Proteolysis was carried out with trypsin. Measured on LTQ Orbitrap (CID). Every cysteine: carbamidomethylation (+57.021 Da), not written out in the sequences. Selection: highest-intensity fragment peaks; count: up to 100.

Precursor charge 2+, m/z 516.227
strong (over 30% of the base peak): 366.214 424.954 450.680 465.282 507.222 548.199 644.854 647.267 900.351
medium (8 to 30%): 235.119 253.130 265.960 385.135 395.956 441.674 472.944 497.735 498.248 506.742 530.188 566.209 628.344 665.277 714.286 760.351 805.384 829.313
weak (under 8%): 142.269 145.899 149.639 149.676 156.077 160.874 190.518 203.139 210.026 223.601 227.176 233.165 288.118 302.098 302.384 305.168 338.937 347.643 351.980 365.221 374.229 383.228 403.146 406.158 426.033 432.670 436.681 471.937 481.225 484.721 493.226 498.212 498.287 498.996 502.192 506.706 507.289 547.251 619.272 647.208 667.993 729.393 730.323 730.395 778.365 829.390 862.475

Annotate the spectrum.
y2 203.139
b8-18^2+ 406.158
b9-18^2+ 441.674
b9^2+ 450.680
precursor-18^2+ 507.222
b7 714.286
y7 730.323
b8 829.313
y8 829.390
b9 900.351

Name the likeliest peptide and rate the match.
#1 DSVHSGMDAL | 0.95